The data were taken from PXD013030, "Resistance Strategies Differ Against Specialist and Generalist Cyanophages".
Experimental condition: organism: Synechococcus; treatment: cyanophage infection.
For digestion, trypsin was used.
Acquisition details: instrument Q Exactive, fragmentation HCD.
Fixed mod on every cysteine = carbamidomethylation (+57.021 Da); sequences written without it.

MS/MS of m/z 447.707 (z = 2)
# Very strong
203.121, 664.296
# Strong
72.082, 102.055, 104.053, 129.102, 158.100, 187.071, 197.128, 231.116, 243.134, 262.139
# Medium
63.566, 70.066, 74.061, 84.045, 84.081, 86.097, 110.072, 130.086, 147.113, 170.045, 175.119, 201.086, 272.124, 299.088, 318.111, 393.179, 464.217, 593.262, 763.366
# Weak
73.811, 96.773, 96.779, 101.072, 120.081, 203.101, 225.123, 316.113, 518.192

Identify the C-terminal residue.
K = lysine.

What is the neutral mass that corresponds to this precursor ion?
(m/z − 1.00728) × 2 = 893.399 Da.

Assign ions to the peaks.
m/z 147.113: y1 +K
m/z 262.139: y2 +D
m/z 393.179: y3 +M
m/z 464.217: y4 +A
m/z 593.262: y5 +E
m/z 664.296: y6 +A
m/z 763.366: y7 +V
m/z 231.116: b2 +MV
m/z 129.102: y1-H2O
m/z 130.086: y1-NH3
m/z 203.121: a2
m/z 201.086: AE internal
m/z 272.124: AEA internal
m/z 318.111: AMD internal
m/z 72.082: immonium V
m/z 84.045: immonium E-H2O
m/z 84.081: immonium K-NH3
m/z 102.055: immonium E
m/z 104.053: immonium M

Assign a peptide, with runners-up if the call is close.
* MVAEAMDK, 0.99